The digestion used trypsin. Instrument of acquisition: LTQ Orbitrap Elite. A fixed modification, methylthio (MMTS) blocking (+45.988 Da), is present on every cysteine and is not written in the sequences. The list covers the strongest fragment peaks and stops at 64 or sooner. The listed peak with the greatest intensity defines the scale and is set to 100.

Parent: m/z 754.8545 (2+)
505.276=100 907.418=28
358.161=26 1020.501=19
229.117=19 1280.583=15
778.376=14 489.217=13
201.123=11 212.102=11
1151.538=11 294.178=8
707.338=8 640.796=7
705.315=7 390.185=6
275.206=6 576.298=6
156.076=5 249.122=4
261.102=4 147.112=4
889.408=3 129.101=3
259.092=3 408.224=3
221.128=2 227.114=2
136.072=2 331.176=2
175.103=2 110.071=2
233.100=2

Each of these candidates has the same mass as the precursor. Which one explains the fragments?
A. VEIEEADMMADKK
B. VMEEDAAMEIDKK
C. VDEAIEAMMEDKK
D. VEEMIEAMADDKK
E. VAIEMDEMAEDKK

D. The b and y ions that match come to 6 for A, 4 for B, 3 for C, 13 for D and 3 for E.

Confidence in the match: 0.99
Peaks accounted for: 147.112 (y1 +K); 275.206 (y2 +K); 576.298 (y5 +ADD); 707.338 (y6 +M); 778.376 (y7 +A); 907.418 (y8 +E); 1020.501 (y9 +I); 1151.538 (y10 +M); 1280.583 (y11 +E); 640.796 (y11^2+); 705.315 (y12^2+ +E); 229.117 (b2 +VE); 358.161 (b3 +E); 129.101 (y1-18); 889.408 (y8-18); 201.123 (a2); 259.092 (int(EE))